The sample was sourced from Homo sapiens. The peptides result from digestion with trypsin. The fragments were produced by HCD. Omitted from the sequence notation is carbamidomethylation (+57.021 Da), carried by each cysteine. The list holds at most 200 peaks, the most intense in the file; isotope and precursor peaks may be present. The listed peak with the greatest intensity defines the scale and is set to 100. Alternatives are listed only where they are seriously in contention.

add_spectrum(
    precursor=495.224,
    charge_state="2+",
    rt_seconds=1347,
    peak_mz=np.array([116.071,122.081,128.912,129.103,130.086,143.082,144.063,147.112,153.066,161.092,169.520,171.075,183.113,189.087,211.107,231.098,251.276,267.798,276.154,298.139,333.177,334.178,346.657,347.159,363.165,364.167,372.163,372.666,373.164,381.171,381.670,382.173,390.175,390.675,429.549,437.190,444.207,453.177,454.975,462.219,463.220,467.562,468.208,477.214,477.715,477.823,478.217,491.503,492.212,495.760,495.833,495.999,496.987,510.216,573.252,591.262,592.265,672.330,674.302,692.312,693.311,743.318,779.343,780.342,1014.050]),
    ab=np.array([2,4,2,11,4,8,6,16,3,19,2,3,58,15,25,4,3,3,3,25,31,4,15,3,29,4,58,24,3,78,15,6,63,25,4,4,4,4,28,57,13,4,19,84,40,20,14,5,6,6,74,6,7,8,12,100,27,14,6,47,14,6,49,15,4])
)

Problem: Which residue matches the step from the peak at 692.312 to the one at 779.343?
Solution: It works out to 87.031, which fits serine (S) (residue mass 87.032).

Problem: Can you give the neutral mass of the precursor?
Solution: 988.433 Da [(m/z − 1.00728) × 2].

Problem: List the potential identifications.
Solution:
- (pyro)-QVSTEEGEK [99%]

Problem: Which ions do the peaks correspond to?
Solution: 129.103 y1-H2O, 130.086 y1-NH3, 147.112 y1, 161.092 internal ST-CO, 171.075 internal ST-H2O, 183.113 a2, 189.087 internal ST, 211.107 b2, 231.098 internal TE, 276.154 y2, 298.139 b3, 333.177 y3, 334.178 y3 iso1, 346.657 y6++, 347.159 y6++ iso1, 381.171 b4-H2O, 382.173 b4-H2O iso1, 390.175 y7++, 390.675 y7++ iso1, 444.207 y4-H2O, 462.219 y4, 463.220 y4 iso1, 510.216 b5-H2O, 573.252 y5-H2O, 591.262 y5, 592.265 y5 iso1, 674.302 y6-H2O, 692.312 y6, 693.311 y6 iso1, 779.343 y7, 780.342 y7 iso1

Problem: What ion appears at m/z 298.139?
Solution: m/z 298.139 is labelled b3, which refers to the first 3 residues (QVS), charge 1+.

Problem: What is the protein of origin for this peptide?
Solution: Ras-related and estrogen-regulated growth inhibitor (RERG, Q96A58), residues 127 to 135.